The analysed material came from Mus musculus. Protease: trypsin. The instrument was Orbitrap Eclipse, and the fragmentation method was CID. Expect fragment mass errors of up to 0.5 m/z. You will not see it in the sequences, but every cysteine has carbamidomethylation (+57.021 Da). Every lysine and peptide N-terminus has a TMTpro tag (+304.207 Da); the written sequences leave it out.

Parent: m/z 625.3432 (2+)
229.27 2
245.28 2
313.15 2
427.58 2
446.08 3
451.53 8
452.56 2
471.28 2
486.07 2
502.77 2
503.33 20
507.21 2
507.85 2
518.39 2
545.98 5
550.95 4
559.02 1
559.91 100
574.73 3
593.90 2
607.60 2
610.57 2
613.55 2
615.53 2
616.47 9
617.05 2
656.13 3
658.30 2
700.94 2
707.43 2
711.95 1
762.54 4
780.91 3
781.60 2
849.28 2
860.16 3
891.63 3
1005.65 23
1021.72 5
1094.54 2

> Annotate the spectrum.
762.54 is b3, 891.63 is b4, 1005.65 is b5, 616.47 is parent-18^2

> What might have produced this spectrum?
FYFENLL
Match confidence: firm, 98%
Alternatives: none in contention

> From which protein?
Calcium/calmodulin-dependent protein kinase type II subunit beta (Camk2b, P28652), residues 461 to 467 (not unique: other genes encoding it, 1).

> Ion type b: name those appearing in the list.
b3, b4 and b5.

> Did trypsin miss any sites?
No site was missed.

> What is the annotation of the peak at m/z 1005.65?
The annotation at m/z 1005.65 is b5, which stands for the first 5 residues (FYFEN), charge 1+.